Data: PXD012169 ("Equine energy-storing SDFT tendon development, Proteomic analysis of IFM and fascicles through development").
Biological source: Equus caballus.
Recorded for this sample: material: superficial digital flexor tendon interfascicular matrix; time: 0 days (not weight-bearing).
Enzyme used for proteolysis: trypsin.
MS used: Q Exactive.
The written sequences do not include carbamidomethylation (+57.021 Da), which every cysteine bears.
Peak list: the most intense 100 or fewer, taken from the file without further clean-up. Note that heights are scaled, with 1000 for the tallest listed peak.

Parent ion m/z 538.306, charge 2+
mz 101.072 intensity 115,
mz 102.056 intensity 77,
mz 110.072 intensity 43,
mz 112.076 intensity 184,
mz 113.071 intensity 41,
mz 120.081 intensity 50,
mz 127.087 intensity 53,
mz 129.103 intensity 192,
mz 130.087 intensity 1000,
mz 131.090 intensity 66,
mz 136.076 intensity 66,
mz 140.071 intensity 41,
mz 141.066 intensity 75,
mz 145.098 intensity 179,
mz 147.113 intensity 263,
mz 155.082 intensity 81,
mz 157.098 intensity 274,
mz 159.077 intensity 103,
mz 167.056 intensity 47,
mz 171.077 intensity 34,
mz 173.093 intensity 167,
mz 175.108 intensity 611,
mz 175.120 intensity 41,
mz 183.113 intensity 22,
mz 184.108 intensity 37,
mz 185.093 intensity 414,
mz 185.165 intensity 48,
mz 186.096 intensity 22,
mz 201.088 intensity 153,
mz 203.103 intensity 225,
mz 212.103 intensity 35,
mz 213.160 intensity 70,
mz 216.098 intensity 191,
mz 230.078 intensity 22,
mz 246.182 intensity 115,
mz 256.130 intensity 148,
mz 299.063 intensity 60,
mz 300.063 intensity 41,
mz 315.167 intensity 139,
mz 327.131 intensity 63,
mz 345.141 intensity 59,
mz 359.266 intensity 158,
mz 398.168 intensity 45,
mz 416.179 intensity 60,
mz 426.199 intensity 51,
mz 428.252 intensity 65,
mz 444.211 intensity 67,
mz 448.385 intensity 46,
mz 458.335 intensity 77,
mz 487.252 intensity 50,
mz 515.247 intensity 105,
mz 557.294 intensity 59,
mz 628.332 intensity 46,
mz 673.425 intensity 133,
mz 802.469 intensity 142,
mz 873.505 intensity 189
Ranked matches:
1. TTAESQVLVK 0.99
PTMs: none; Formula: C46H82N12O17; Theoretical neutral mass: 1074.5921 Da; Matched intensity: 76%
Identified fragments:
- y1+ +K, 147.113
- y2+ +V, 246.182
- y3+ +L, 359.266
- y4+ +V, 458.335
- y6+ +SQ, 673.425
- y7+ +E, 802.469
- y8+ +A, 873.505
- b2+ +TT, 203.103
- y1-H2O+, 129.103
- y1-NH3+, 130.087
- y8-H2O++, 428.252
- b2-H2O+, 185.093
- b3-H2O+, 256.130
- a2+, 175.108
- int. TA-CO, 145.098
- int. TA-H2O, 155.082
- int. TA, 173.093
- int. VL-CO, 185.165
- int. AE, 201.088
- int. VL, 213.160
- int. SQ, 216.098
- int. SQV, 315.167
- int. ESQ-H2O, 327.131
- int. ESQ, 345.141
- int. AESQ, 416.179
- int. ESQV, 444.211
- imm Q, 101.072
- imm E, 102.056
- y1-NH3+ 13C, 131.090
- b2-H2O+ 13C, 186.096